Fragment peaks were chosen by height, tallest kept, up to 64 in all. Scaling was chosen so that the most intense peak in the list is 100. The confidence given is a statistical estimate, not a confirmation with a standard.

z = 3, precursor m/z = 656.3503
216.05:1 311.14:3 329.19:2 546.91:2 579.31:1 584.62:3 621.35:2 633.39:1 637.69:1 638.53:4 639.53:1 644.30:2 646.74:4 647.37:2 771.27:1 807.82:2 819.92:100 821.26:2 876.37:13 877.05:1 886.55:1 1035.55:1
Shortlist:
#1 NTIPFDQEK[+8.0142]PFVTSGIR[+10.0083]: 90%
Mods: a heavy SILAC label on K9 and a heavy SILAC label on R17 | Chemical formula: C76[13C]12H137N17[15N]6O27 | Calculated mass: 1966.0279 Da | Matched intensity: 80% | Bonds covered: 3 of 16 | From protein: Serine hydroxymethyltransferase (glyA, A6QIV7) | Protein positions: 342-358 | Organism: Staphylococcus aureus | Neutral mass: 1966.029 Da | Order not shown by the fragments: N1-T2, P4-K9, P10-R17
Fragment matches:
886.55: y8+
819.92: y14++
876.37: y15++
584.62: y15+++
329.19: b3+
311.14: b3-H2O+

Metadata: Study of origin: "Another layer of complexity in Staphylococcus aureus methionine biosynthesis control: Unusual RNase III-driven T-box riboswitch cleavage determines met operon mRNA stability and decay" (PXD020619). The sample is from Staphylococcus aureus subsp. aureus str. Newman. Recorded for this sample: strain: Newman; material: cells; medium: chemically defined medium without methionine; treatment: methionine addition after methionine deprivation; dose: 10 mM methionine. Digested with trypsin. Low-resolution MS/MS; allow 0.5 m/z on fragment masses.